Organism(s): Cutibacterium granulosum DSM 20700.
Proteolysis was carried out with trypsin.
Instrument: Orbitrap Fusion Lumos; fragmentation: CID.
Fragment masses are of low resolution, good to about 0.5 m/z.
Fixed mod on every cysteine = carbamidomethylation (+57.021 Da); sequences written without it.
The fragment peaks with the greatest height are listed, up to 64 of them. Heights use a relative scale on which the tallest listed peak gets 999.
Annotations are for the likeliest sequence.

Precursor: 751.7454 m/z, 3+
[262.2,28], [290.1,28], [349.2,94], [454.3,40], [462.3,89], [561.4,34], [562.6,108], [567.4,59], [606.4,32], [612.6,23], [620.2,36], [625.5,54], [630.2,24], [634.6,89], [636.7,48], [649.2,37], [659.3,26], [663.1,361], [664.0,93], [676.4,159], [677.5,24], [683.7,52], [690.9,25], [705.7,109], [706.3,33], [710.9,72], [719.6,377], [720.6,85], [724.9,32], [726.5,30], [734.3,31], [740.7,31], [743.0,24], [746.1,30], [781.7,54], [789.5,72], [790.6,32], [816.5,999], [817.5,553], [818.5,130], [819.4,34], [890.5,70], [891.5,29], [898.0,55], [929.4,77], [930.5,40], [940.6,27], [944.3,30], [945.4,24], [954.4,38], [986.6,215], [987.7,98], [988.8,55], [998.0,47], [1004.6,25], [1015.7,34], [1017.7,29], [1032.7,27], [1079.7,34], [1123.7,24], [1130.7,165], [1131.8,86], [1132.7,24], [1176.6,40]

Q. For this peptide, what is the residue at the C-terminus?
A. Arginine, symbol R.

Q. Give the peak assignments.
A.
606.4  y5
816.5  y7
986.6  y9
1123.7  y10
562.6  y10^2
690.9  y13^2
726.5  b6
1015.7  b9
1130.7  b10
634.6  b11^2
663.1  b12^2
719.6  b13^2
817.5  y7 isotope
1131.8  b10 isotope

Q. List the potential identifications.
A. LREILTFAADHGIPLMQATR, 99%

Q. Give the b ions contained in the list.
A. b6, b9, b10, b11, b12 and b13.